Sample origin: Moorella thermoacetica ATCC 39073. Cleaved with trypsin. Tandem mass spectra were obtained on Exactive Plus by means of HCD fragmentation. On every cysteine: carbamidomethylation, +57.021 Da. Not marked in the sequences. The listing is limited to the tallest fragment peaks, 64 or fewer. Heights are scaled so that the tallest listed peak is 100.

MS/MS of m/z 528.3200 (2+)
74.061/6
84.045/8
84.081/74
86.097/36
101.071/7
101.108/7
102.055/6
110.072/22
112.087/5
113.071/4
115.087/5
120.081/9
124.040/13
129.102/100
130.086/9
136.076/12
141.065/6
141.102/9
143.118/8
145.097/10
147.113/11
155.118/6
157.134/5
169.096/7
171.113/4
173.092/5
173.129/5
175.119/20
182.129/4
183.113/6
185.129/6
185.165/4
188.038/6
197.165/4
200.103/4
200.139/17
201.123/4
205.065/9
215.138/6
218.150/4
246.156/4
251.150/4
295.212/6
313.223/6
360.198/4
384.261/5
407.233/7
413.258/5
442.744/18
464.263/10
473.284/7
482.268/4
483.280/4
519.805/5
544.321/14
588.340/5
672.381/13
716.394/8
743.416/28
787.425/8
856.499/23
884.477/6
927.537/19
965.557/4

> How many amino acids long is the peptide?
Residues: 10.

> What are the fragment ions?
y1 = 175.12 | y3 = 360.20 | y4 = 473.28 | y5 = 544.32 | y6 = 672.38 | y7 = 743.42 | y8 = 856.50 | y9 = 927.54 | b2 = 200.14 | b3 = 313.22 | b4 = 384.26 | b2-H2O = 182.13 | b2-NH3 = 183.11 | b3-H2O = 295.21 | a1 = 101.11 | parent-NH3^2 = 519.81 | immonium Q-NH3 = 84.05 | immonium K-NH3 = 84.08 | immonium L/I = 86.10 | immonium Q = 101.07 | immonium R-NH3 = 112.09

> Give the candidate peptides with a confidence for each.
KAIAQAIANR
Reliability: 0.99

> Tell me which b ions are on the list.
b2, b3 and b4.

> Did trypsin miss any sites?
Cleavage was missed after K1, for a total of 1.